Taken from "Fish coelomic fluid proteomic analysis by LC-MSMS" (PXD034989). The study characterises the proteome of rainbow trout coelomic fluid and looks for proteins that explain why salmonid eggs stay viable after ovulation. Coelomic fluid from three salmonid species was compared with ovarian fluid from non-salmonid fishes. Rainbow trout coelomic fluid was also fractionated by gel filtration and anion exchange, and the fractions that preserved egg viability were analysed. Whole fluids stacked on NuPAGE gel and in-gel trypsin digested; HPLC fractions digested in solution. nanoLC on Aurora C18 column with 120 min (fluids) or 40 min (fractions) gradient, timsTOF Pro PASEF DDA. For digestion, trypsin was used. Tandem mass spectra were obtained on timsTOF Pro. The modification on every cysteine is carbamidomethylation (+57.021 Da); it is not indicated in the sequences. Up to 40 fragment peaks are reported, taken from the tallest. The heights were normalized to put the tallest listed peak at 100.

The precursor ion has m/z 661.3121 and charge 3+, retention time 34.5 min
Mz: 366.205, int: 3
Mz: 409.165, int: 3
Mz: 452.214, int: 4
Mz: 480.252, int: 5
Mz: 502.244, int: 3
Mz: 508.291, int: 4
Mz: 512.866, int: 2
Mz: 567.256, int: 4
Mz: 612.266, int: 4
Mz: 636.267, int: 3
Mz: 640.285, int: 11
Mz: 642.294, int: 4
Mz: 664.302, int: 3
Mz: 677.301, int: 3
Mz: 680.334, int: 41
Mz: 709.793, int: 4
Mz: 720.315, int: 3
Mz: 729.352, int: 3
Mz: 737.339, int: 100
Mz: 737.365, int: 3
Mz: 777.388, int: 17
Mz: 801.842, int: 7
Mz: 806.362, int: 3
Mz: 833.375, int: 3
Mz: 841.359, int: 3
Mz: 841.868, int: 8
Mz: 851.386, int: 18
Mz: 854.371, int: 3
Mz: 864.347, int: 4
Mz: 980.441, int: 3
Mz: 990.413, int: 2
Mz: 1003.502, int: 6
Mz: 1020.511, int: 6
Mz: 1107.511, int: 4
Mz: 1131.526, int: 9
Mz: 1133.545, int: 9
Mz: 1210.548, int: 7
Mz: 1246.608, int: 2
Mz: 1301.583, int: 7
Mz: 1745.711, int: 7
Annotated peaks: 480.25: y4; 640.29: y5; 737.34: y6; 851.39: y7; 806.36: y14 2+; 508.29: b5; 680.33: b7; 777.39: b8; 1003.50: b10; 502.24: b10 2+; 1131.53: b11; 720.32: y6-NH3; 833.38: y7-H2O; 854.37: y15-NH3 2+; 452.21: internal PPEQ
Best hit: IGSIHGDPPEQNPCFTGR
Reliability: 99%
Elemental formula: C84H128N26O28S; Precursor mass error: +1.6 ppm; Intensity explained: 68%; Cleavages seen: 9 of 17; Observed mass: 1980.914 Da; Order taken from the database: I1-I4, G6-D7, P9-E10, F15-R18